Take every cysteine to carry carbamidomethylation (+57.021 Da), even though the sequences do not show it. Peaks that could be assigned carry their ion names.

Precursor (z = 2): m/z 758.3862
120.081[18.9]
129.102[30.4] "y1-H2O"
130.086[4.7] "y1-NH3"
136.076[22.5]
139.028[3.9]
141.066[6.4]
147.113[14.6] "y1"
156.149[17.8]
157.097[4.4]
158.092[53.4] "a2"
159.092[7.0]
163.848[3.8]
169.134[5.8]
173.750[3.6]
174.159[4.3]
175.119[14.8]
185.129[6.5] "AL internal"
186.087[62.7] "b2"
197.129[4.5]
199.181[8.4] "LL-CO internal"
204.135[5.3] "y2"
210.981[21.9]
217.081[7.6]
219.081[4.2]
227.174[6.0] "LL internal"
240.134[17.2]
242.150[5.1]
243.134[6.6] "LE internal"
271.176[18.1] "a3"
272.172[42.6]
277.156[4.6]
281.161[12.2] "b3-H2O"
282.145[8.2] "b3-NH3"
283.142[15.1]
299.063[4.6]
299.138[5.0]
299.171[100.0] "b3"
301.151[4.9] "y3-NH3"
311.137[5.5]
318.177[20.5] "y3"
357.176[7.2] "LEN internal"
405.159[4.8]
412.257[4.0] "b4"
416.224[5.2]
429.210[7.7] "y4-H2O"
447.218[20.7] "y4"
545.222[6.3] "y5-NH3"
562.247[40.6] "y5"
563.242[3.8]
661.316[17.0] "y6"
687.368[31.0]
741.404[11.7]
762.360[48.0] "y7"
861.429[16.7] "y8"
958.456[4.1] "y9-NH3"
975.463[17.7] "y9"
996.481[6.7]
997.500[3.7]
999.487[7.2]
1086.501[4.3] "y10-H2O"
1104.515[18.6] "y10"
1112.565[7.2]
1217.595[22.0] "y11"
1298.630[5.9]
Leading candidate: NALLENVTVDENGK
Reliability: high
Chemical formula: C63H106N18O25; Intensity explained: 64%; Bond coverage: 12 of 13; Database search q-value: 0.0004; Measured neutral mass: 1514.758 Da; Stretches of unproven order: N1-A2

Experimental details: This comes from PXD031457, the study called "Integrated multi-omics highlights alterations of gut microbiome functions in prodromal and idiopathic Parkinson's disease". Sample details: organism: human gut metagenome; material: feces. enzyme=trypsin. The spectra were recorded on Q Exactive HF.